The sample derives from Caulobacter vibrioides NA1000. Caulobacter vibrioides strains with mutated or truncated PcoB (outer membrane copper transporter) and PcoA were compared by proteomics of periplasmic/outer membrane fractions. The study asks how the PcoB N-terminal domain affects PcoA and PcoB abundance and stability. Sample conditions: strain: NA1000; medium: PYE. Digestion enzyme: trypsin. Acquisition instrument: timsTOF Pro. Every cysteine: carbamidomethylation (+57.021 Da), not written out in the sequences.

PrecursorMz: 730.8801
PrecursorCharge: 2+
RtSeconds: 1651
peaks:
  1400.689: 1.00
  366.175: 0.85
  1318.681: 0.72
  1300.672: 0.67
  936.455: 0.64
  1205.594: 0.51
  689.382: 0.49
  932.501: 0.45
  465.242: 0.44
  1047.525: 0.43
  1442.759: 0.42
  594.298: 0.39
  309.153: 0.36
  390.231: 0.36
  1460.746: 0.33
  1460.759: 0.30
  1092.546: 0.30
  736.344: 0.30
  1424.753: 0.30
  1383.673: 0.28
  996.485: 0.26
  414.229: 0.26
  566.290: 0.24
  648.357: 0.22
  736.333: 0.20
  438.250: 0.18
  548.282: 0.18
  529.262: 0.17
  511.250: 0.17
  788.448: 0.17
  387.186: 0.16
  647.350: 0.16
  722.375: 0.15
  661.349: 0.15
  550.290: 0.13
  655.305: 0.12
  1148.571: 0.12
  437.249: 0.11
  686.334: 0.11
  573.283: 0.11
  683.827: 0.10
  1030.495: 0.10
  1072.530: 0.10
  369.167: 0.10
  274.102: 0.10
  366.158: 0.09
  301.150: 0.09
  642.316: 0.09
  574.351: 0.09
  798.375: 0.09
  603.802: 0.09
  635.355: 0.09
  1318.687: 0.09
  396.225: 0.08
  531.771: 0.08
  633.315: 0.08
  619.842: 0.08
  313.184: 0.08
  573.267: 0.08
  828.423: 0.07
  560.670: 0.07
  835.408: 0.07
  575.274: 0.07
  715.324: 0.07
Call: AALGTDGSVDAITAAK, high
Modified residues: none
Monoisotopic mass: 1459.7518 Da
Matched intensity: 38%
Bonds covered: 10 of 15
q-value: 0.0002
Source protein: Elongation factor Ts (tsf, B8GWS2)
Protein positions: 103-118
Protein's organism: Caulobacter vibrioides
Specificity: one end was not made by the enzyme
Fragment matches: 1300.672 = y14-H2O+, 1205.594 = y13+, 689.382 = y7+, 932.501 = y10+, 1047.525 = y11+, 594.298 = y13-H2O++, 390.231 = y4+, 1460.746 = precursor+, 414.229 = b5+, 438.250 = y9++, 529.262 = b6+, 511.250 = b6-H2O+, 788.448 = y8+, 387.186 = LGTD internal, 722.375 = precursor-NH3++, 655.305 = b8-H2O+, 1148.571 = y12+, 1030.495 = y11-NH3+, 274.102 = GTD internal, 574.351 = y6+, 1318.687 = y14+, 396.225 = b5-H2O+, 313.184 = b4+